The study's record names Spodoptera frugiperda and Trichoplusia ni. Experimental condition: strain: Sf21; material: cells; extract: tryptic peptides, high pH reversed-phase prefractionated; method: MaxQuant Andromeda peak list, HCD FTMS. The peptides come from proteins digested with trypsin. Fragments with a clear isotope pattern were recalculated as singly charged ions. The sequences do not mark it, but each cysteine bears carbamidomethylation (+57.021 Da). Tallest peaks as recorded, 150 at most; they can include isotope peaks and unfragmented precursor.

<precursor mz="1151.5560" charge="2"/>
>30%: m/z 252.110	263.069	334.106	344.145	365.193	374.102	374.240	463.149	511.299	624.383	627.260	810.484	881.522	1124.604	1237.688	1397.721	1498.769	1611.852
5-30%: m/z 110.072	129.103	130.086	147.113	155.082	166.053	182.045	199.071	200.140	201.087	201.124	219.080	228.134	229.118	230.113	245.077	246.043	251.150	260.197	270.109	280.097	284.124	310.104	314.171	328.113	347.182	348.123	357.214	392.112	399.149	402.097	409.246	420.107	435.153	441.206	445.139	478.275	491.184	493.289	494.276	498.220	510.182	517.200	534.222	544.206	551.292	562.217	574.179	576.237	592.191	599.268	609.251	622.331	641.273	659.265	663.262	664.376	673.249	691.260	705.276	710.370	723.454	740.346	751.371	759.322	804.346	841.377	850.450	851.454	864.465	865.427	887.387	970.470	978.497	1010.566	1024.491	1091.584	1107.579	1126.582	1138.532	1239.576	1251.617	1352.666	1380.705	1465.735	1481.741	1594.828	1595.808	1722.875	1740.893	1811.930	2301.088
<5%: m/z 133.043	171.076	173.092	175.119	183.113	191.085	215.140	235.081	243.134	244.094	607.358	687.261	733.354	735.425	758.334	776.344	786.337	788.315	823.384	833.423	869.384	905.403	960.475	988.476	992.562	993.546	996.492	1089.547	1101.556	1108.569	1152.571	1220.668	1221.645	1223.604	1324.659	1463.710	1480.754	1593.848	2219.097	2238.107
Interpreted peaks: 147.11 is y1 +K, 260.20 is y2 +I, 374.24 is y3 +N, 511.30 is y4 +H, 624.38 is y5 +L, 723.45 is y6 +V, 810.48 is y7 +S, 881.52 is y8 +A, 1010.57 is y9 +E, 1124.60 is y10 +N, 1237.69 is y11 +L, 1397.72 is y12 +C, 1498.77 is y13 +T, 1611.85 is y14 +L, 1740.89 is y15 +E, 1811.93 is y16 +A, 229.12 is b2 +VE, 344.15 is b3 +D, 491.18 is b4 +M[Oxidation], 562.22 is b5 +A, 691.26 is b6 +E, 804.35 is b7 +L, 129.10 is y1-H2O, 130.09 is y1-NH3, 357.21 is y3-NH3, 493.29 is y4-H2O, 494.28 is y4-NH3, 607.36 is y5-NH3, 992.56 is y9-H2O, 993.55 is y9-NH3, 1107.58 is y10-NH3, 1220.67 is y11-NH3, 1380.71 is y12-NH3, 1480.75 is y13-H2O, 1481.74 is y13-NH3, 1593.85 is y14-H2O, 1594.83 is y14-NH3, 1722.88 is y15-H2O, 498.22 is b5-CH4SO, 544.21 is b5-H2O, 627.26 is b6-CH4SO, 673.25 is b6-H2O, 740.35 is b7-CH4SO, 786.34 is b7-H2O, 887.39 is b8-H2O, 201.12 is a2, 534.22 is a5, 663.26 is a6, 776.34 is a7, 173.09 is internal-AE-CO, 191.09 is internal-M[Oxidation]A-CO, 200.14 is internal-LN-CO, 201.09 is internal-AE, 215.14 is internal-LT, 219.08 is internal-M[Oxidation]A, 228.13 is internal-LN, 243.13 is internal-EL, 244.09 is internal-NE, 245.08 is internal-ED, 251.15 is internal-LH, 252.11 is internal-HN, 263.07 is internal-DM[Oxidation], 314.17 is internal-AEL, 334.11 is internal-DM[Oxidation]A, 348.12 is internal-M[Oxidation]AE, 365.19 is internal-LHN, 374.10 is internal-EDM[Oxidation]-H2O, 392.11 is internal-EDM[Oxidation], 463.15 is internal-EDM[Oxidation]A, 478.28 is internal-LHNI, 110.07 is Imm-H, 133.04 is Imm-C(cam)
Possible sequences:
1. VEDM[Oxidation]AELTCLNEASVLHNIK - 99%
Modifications: oxidation on M4 | Molecular formula: C96H160N26O35S2 | Monoisotopic mass: 2301.0981 Da | Bonds covered: 18 of 19 | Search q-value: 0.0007 | Residues whose order the peaks leave open: V1-E2